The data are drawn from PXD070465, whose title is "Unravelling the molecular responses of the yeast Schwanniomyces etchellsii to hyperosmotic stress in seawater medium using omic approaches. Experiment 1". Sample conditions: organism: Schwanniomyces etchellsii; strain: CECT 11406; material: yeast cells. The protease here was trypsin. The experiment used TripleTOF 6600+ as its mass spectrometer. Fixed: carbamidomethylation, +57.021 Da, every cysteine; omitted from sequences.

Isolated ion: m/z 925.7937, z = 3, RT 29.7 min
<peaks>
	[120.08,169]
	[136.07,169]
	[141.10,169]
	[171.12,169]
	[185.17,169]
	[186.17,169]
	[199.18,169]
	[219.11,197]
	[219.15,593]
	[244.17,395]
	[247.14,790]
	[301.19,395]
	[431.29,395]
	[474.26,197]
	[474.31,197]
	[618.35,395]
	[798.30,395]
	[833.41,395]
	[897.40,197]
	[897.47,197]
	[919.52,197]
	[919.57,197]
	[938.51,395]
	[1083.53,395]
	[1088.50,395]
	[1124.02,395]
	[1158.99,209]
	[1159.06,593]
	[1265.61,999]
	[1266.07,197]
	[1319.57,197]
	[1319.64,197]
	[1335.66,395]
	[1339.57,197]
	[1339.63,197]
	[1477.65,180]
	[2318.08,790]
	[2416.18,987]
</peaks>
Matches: {"VFLVAATLRPETMYGQTCCFVSPK": "good, 90%"}
PTMs: only the fixed ones
Chemical formula: C124H195N31O35S3
Precursor mass error: -0.0 ppm
Bond coverage: 6 of 23
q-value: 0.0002
Neutral mass: 2774.359 Da
What each peak is:
mz,ion
219.15,a2
244.17,y2
247.14,b2
897.40,y7
1159.06,y20++
1477.65,y12
2416.18,y21